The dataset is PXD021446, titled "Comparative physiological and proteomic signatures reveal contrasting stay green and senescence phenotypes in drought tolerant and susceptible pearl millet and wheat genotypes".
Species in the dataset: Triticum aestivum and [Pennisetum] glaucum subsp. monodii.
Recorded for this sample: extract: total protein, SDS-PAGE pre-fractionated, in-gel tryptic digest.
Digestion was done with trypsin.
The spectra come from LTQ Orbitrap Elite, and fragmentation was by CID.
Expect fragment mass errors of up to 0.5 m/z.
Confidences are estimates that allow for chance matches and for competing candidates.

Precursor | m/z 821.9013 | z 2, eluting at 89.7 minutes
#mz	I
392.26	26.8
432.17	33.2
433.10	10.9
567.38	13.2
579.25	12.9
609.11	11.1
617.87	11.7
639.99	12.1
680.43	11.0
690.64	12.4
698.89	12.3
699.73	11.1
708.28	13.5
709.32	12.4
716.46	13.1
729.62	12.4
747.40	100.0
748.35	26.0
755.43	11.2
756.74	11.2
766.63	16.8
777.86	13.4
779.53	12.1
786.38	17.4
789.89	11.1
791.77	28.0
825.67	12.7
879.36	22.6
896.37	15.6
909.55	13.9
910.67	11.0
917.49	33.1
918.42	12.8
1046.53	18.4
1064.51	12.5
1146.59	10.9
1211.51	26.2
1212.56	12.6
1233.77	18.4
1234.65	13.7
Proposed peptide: FYDK[Carbamyl]EGLPAFPMGK
Reliability: fairly confident, 85%
Other possibilities: none in contention
Formula: C77H111N17O21S | Theoretical neutral mass: 1641.7861 Da | Precursor mass error: +1.2 ppm | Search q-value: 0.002 | Precursor neutral mass: 1641.788 Da
Peak labels:
432.17 → y4
433.10 → y4 isotope
579.25 → y5 or b4-H2O
708.28 → b5-H2O
747.40 → y7
879.36 → b7-NH3
896.37 → b7
917.49 → y9
918.42 → y9 isotope
1046.53 → y10
1064.51 → b9
1211.51 → b10
1212.56 → b10 isotope